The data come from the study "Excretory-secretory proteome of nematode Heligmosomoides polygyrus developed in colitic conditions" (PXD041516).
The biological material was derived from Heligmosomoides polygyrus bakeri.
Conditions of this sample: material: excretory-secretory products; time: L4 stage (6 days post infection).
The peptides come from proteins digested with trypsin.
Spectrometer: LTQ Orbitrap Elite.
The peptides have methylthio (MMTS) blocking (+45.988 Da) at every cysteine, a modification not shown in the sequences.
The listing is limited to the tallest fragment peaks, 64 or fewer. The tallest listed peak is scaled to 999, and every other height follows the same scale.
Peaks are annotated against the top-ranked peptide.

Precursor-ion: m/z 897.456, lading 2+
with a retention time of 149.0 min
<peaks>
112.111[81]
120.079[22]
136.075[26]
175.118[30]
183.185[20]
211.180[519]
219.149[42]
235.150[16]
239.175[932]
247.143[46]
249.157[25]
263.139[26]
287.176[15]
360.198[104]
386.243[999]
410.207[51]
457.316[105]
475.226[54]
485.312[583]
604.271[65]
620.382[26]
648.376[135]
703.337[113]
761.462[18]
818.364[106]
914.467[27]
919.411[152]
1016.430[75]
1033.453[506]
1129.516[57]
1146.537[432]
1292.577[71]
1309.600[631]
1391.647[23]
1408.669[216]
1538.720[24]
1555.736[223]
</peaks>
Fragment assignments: {"imm(F)": 120.079, "imm(Y)": 136.075, "y1": 175.118, "a2": 211.180, "int(FV-CO)": 219.149, "b2": 239.175, "int(FV)": 247.143, "int(VY)": 263.139, "y3": 360.198, "b3": 386.243, "int(FVY)": 410.207, "a4": 457.316, "y4": 475.226, "b4": 485.312, "y5": 604.271, "a5": 620.382, "b5": 648.376, "y6": 703.337, "b6": 761.462, "y7": 818.364, "y8": 919.411, "y9-NH3": 1016.430, "y9": 1033.453, "y10-NH3": 1129.516, "y10": 1146.537, "y11-NH3": 1292.577, "y11": 1309.600, "y12-NH3": 1391.647, "y12": 1408.669, "y13-NH3": 1538.720, "y13": 1555.736}
Best candidate: (+26)-VLFVYINTDVEDNAR (0.85)
Modifications: an acetaldehyde adduct on the N-terminus
Theoretical neutral mass: 1792.8996 Da
Bond coverage: 12 of 14
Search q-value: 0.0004
From protein: protein disulfide-isomerase (HPBE_LOCUS6202, A0A183FHF8)
Residues: 322-336
Taxon: Heligmosomoides polygyrus
Order not shown by the fragments: V1-L2, N13-A14